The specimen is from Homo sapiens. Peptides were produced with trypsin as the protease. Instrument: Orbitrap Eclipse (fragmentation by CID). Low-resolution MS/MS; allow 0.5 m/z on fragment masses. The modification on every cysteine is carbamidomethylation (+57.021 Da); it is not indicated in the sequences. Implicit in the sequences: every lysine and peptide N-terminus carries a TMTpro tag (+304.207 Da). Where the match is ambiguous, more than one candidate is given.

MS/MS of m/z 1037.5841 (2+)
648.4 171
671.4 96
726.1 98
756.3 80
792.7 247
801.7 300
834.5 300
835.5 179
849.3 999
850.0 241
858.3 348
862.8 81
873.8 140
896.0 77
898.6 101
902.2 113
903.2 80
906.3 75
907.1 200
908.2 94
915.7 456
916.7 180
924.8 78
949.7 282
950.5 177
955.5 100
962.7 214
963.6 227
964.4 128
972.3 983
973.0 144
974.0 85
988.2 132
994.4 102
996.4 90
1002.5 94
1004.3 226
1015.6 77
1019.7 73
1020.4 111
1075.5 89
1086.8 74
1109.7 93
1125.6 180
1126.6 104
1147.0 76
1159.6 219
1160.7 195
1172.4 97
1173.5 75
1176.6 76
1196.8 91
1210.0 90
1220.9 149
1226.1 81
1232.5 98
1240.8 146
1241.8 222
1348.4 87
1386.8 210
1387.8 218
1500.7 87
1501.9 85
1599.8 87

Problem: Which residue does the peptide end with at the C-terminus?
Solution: Residue: leucine or isoleucine (L/I).

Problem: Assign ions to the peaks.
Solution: y(7) = 801.7 | y(8) = 858.3 | y(9) = 915.7 | y(11) = 1125.6 | y(12) = 1240.8 | b(3) = 648.4 | b(5) = 834.5 | b(6) = 949.7 | b(8) = 1159.6 | b(11) = 1386.8 | b(12) = 1500.7 | y(6)-17 = 671.4 | b(5) iso1 = 835.5 | y(9) iso1 = 916.7 | b(6) iso1 = 950.5 | y(11) iso1 = 1126.6 | b(8) iso1 = 1160.7 | b(11) iso1 = 1387.8

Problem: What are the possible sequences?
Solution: TLESVDPLGGLNTIDIL
Conf.: confident
Other contenders: none